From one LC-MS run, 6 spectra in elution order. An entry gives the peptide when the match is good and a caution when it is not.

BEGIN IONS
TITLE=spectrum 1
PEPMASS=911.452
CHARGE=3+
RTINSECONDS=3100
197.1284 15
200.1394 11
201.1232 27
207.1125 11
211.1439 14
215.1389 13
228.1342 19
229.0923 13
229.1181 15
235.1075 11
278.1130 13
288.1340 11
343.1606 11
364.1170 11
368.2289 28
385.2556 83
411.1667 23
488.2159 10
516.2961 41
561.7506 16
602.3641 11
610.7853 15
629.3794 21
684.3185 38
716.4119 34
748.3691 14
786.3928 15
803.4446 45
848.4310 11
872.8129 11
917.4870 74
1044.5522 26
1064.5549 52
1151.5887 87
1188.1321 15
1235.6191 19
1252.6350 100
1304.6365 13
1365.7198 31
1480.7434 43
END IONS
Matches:
- FPM(+15.99)KDIYNNLDITSFNSSLMPLR (0.99)
PTMs: oxidation on M3; Calculated monoisotopic mass: 2731.3350 Da; Protein match: Putative exported protein (VSAL_I0032, B6ENY5); Measured neutral mass: 2731.334 Da
Fragment matches:
| m/z | ion |
|---|---|
| 197.1284 | int IT-H2O |
| 200.1394 | int NL-CO |
| 201.1232 | int SL |
| 207.1125 | int SF-CO |
| 211.1439 | int PL |
| 215.1389 | int IT |
| 228.1342 | int NL |
| 229.0923 | int NN |
| 229.1181 | int DI |
| 235.1075 | int SF |
| 278.1130 | int YN |
| 343.1606 | int NLD |
| 368.2289 | y3-NH3 |
| 385.2556 | y3 |
| 488.2159 | int PM(+15.99)KD |
| 516.2961 | y4 |
| 561.7506 | b9-NH3++ |
| 629.3794 | y5 |
| 684.3185 | b11++ |
| 716.4119 | y6 |
| 748.3691 | b6 |
| 803.4446 | y7 |
| 917.4870 | y8 |
| 1064.5549 | y9 |
| 1151.5887 | y10 |
| 1235.6191 | y11-NH3 |
| 1252.6350 | y11 |
| 1365.7198 | y12 |

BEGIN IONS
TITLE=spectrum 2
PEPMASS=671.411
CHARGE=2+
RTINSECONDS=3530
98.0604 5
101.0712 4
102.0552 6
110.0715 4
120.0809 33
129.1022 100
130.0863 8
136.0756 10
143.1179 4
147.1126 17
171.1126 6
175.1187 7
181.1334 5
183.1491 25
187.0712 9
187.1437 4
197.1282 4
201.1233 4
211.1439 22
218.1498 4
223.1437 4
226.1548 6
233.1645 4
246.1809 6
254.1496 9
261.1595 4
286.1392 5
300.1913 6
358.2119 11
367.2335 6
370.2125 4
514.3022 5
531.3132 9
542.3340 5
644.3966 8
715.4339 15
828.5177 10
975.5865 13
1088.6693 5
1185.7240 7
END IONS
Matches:
- (+57.02)-VPLFIAIGEVVK (0.90)
PTMs: carbamidomethylation on the N-terminus; Calculated monoisotopic mass: 1340.8068 Da; Protein match: Elongation factor P (efp, B6EMS2); Measured neutral mass: 1340.807 Da
Fragment matches:
| m/z | ion |
|---|---|
| 102.0552 | immonium E |
| 120.0809 | immonium F |
| 129.1022 | a1 |
| 130.0863 | y1-NH3 |
| 143.1179 | int IG-CO |
| 147.1126 | y1 |
| 171.1126 | int IG |
| 183.1491 | int PL-CO |
| 187.0712 | int GE |
| 211.1439 | int PL |
| 226.1548 | a2 |
| 233.1645 | int LF-CO |
| 246.1809 | y2 |
| 254.1496 | b2 |
| 261.1595 | int LF |
| 286.1392 | int GEV |
| 358.2119 | int PLF |
| 367.2335 | b3 |
| 514.3022 | b4 |
| 531.3132 | y5 |
| 542.3340 | int PLFIA |
| 644.3966 | y6 |
| 715.4339 | y7 |
| 828.5177 | y8 |
| 975.5865 | y9 |
| 1088.6693 | y10 |
| 1185.7240 | y11 |

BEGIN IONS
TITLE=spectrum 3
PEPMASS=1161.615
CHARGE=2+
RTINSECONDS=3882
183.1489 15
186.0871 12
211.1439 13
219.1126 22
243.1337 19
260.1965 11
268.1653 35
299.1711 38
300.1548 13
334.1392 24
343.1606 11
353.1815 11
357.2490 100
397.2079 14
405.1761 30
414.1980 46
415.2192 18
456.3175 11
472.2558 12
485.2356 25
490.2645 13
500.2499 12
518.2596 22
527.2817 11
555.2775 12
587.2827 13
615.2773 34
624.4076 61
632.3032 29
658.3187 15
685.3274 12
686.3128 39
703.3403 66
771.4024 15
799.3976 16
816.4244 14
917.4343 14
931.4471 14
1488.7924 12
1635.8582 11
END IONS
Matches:
- ATIELSAFSDDVTFSLPAVPLK selected as M+1 (0.90)
PTMs: none; Calculated monoisotopic mass: 2320.2202 Da; Protein match: Exported protein (VSAL_I1577, B6ELU4); Measured neutral mass: 2321.215 Da (M+1 peak)
Fragment matches:
| m/z | ion |
|---|---|
| 260.1965 | y2 |
| 268.1653 | b3-H2O |
| 357.2490 | y3 |
| 397.2079 | b4-H2O |
| 415.2192 | b4 |
| 456.3175 | y4 |
| 624.4076 | y6 |
| 1488.7924 | y14 |
| 1635.8582 | y15 |

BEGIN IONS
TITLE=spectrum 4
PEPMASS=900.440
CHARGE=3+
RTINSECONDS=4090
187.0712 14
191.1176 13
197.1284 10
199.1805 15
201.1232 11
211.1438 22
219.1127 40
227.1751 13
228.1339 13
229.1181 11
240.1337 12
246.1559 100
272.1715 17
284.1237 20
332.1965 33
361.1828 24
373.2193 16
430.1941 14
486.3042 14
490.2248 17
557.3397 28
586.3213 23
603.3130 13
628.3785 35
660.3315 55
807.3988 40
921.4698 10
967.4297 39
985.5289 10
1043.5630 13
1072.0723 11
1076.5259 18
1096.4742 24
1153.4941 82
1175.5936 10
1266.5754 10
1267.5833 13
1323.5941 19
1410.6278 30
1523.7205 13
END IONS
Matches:
- FAIIDSVSGDAVLSGLGEC(+57.02)FGLEDAR selected as M+1 (0.99)
PTMs: carbamidomethylation on C19; Calculated monoisotopic mass: 2697.2956 Da; Protein match: Acetate kinase (ackA, B6ESI8); Measured neutral mass: 2698.298 Da (M+1 peak)
Fragment matches:
| m/z | ion |
|---|---|
| 187.0712 | int DA |
| 191.1176 | a2 |
| 199.1805 | int II-CO |
| 201.1232 | int LS |
| 219.1127 | b2 |
| 227.1751 | int II |
| 228.1339 | int GLG |
| 229.1181 | int ID |
| 246.1559 | y2 |
| 332.1965 | b3 |
| 361.1828 | y3 |
| 490.2248 | y4 |
| 603.3130 | y5 |
| 660.3315 | y6 |
| 807.3988 | y7 |
| 967.4297 | y8 |
| 1076.5259 | b11 |
| 1096.4742 | y9 |
| 1153.4941 | y10 |
| 1175.5936 | b12 |
| 1266.5754 | y11 |
| 1267.5833 | y11 iso1 |
| 1323.5941 | y12 |
| 1410.6278 | y13 |
| 1523.7205 | y14 |

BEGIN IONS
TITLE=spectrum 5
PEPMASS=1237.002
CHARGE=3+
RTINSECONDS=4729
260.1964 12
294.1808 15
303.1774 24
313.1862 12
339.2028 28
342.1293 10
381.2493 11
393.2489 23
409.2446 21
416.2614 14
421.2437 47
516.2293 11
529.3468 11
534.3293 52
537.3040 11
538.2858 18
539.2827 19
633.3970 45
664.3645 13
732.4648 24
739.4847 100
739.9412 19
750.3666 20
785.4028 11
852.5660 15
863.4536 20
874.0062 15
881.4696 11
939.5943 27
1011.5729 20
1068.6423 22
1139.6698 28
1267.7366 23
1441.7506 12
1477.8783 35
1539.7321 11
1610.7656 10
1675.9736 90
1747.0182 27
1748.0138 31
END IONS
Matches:
- QLALEETLLSALDEMGFVAPTPIQAESIPLLLAGR selected as M+2 (0.90)
PTMs: none; Calculated monoisotopic mass: 3705.9903 Da; Protein match: ATP-dependent RNA helicase DeaD (deaD, B6ER63); Measured neutral mass: 3707.984 Da (M+2 peak)
Fragment matches:
| m/z | ion |
|---|---|
| 303.1774 | y3 |
| 313.1862 | b3 |
| 339.2028 | int PIQ |
| 409.2446 | b4-NH3 |
| 416.2614 | y4 |
| 529.3468 | y5 |
| 537.3040 | b5-H2O |
| 538.2858 | b5-NH3 |
| 539.2827 | int PIQAE |
| 739.4847 | y7 |
| 785.4028 | b7 |
| 852.5660 | y8 |
| 874.0062 | y17++ |
| 881.4696 | b8-NH3 |
| 939.5943 | y9 |
| 1011.5729 | b9 |
| 1068.6423 | y10 |
| 1139.6698 | y11 |
| 1267.7366 | y12 |
| 1477.8783 | y14 |
| 1675.9736 | y16 |
| 1747.0182 | y17 |
| 1748.0138 | y17 iso1 |

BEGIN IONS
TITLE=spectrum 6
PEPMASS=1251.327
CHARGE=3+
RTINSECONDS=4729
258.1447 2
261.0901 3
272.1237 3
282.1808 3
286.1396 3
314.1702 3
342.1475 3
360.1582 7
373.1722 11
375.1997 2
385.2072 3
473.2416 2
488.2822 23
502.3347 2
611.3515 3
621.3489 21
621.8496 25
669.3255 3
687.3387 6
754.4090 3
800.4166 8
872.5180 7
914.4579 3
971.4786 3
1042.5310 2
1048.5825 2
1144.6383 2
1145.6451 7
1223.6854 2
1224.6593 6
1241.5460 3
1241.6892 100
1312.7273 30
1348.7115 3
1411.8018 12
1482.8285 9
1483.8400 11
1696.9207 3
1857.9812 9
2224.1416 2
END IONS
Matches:
- EMVVDLLNGLNAELEGVTGVDVAVAPPALFIDLAER selected as M+2 (0.65)
- EMVVDLLNGLN(+0.98)AELEGVTGVDVAVAPPALFIDLAER selected as M+1 (0.20)
- anything else (0.15)
Deamidation and a 13C precursor both add about 1 Da.
Protein match: Triosephosphate isomerase (tpiA, B6EPI8); Measured neutral mass: 3750.959 Da (M+2 peak)
Fragment matches for the first candidate:
| m/z | ion |
|---|---|
| 258.1447 | int GVT |
| 261.0901 | b2 |
| 272.1237 | int GVD |
| 282.1808 | int PAL |
| 286.1396 | int EGV |
| 314.1702 | int VVD |
| 342.1475 | b3-H2O |
| 360.1582 | b3 |
| 373.1722 | int TGVD |
| 375.1997 | y3 |
| 385.2072 | int VDVA |
| 488.2822 | y4 |
| 621.3489 | y11++ |
| 621.8496 | y11++ iso1 |
| 669.3255 | b6-H2O |
| 687.3387 | b6 |
| 800.4166 | b7 |
| 914.4579 | b8 |
| 971.4786 | b9 |
| 1144.6383 | y10 |
| 1145.6451 | y10 iso1 |
| 1223.6854 | y11-H2O |
| 1224.6593 | y11-NH3 |
| 1241.6892 | y11 |
| 1312.7273 | y12 |
| 1411.8018 | y13 |
| 1482.8285 | y14 |
| 1483.8400 | y14 iso1 |
| 1696.9207 | y16 |

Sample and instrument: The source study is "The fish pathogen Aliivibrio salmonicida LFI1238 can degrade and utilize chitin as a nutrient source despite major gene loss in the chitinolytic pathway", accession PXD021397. Sample source (organism): Aliivibrio salmonicida LFI1238. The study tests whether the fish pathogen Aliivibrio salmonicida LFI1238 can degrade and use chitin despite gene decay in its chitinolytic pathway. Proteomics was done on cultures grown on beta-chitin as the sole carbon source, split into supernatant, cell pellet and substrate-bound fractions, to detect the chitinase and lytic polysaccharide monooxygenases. Experimental condition: strain: LFI1238; medium: minimal medium with 1% beta-chitin as sole carbon source; time: mid-exponential phase. Proteins were digested with trypsin. Acquisition: HCD on Q Exactive.